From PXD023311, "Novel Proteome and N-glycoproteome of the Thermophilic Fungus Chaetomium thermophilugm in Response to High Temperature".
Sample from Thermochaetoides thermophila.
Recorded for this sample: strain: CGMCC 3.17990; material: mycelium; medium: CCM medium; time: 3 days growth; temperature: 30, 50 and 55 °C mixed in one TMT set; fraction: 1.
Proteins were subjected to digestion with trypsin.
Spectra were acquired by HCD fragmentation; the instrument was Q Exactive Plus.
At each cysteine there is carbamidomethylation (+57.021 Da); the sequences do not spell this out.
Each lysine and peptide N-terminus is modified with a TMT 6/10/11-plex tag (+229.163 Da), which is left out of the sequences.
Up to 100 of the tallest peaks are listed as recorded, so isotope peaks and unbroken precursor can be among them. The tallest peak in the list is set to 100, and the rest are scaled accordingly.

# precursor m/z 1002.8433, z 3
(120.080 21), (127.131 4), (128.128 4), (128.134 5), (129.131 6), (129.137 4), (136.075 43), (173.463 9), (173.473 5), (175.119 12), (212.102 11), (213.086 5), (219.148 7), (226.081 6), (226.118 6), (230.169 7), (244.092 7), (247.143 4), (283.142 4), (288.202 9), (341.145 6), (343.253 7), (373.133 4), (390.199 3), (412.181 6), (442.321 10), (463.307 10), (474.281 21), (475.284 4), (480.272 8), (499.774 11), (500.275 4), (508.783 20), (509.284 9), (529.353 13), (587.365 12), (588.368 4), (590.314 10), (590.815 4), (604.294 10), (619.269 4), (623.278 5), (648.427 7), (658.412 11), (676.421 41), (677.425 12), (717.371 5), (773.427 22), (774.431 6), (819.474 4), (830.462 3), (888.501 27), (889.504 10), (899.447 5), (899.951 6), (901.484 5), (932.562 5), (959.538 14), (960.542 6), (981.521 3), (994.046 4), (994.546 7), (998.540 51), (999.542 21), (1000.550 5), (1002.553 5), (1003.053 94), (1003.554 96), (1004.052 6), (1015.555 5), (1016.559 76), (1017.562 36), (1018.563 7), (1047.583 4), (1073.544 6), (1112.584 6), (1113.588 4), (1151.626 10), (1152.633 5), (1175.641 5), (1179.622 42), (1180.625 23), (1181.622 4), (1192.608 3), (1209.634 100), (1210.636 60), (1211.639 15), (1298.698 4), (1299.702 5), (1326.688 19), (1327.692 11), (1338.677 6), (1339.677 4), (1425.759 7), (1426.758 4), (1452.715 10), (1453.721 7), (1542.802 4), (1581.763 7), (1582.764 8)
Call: LVSFPDAGYFVENEPNPQGEIWLR
Confidence: 99%
Modifications: only the fixed ones; Calculated mass: 3005.5126 Da; Intensity explained: 73%; Bond coverage: 21 of 23; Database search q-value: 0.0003; Organism: Chaetomium thermophilum; Measured neutral mass: 3005.508 Da
Peak identities:
ion	m/z
y10+	1209.634
b8+	1016.559
y10+ M+1	1210.636
y8+	998.540
imm. Y	136.075
b9+	1179.622
b4+	676.421
b8+ M+1	1017.562
b6+	888.501
b9+ M+1	1180.625
y6+	773.427
imm. F	120.080
y8+ M+1	999.542
y3+	474.281
b10+	1326.688
y10+ M+2	1211.639
b7+	959.538
b3+	529.353
y4+	587.365
b4+ M+1	677.425
y1+	175.119
b10+ M+1	1327.692
y8++	499.774
b4-H2O+	658.412
int(PN)	212.102
y12+	1452.715
b6+ M+1	889.504
b2+	442.321
a9+	1151.626
y2+	288.202
y13+ M+1	1582.764
b1+	343.253
y13+	1581.763
int(EN)	244.092
b11+	1425.759
a4+	648.427
b8+ M+2	1018.563
cleaved tag	230.169
int(FV-CO)	219.148
y12+ M+1	1453.721
reporter	129.131
y11+	1338.677
int(PQ)	226.118
int(EN-H2O)	226.081
int(NEP)	341.145
y9+	1112.584
int(PQGE)	412.181
y6+ M+1	774.431
b7+ M+1	960.542
a10+ M+1	1299.702
a9+ M+1	1152.633
int(PNPQGE)	623.278
reporter	128.134
y8+ M+2	1000.550
int(PD)	213.086
y7+	901.484
b9+ M+2	1181.622
int(ENE)	373.133
reporter	127.131
y9+ M+1	1113.588
b11+ M+1	1426.758
int(FV)	247.143
y4+ M+1	588.368
y8++ M+1	500.275
a10+	1298.698
y11+ M+1	1339.677
reporter	129.137
y3+ M+1	475.284
reporter	128.128
y10-NH3+	1192.608
y8-NH3+	981.521